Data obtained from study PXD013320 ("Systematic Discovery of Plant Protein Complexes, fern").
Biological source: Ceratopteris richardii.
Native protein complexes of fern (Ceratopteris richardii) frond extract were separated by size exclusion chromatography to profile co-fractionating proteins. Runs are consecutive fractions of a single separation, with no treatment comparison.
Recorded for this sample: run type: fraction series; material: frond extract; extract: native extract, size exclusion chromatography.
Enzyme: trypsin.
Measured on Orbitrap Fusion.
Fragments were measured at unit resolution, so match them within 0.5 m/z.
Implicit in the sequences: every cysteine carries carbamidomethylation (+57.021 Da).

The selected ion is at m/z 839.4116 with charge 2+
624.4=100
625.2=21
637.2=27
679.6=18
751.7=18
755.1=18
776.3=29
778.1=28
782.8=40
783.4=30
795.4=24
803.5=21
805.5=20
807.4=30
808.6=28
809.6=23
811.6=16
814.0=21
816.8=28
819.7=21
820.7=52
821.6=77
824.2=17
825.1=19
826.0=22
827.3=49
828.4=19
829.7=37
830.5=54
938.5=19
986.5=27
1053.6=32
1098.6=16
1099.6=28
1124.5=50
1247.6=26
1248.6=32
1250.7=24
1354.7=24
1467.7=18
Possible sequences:
#1 LPLTEADMQFELDR - 0.99
Modifications: none
Elemental formula: C73H116N18O25S
Calculated mass: 1676.8080 Da
Mass error: +0.4 ppm
Share of listed intensity explained: 24%
Protein match: Chorismate synthase (KP509_04G005500, A0A8T2UXA4)
Species: Ceratopteris richardii
Stretches of unproven order: T4-E5, F10-R14
Assignments:
- 830.5: parent-H2O++
- 1124.5: y9
- 782.8: y13++
- 1053.6: y8
- 807.4: y6
- 1354.7: y11
- 938.5: y7
- 1467.7: y12
- 679.6: y5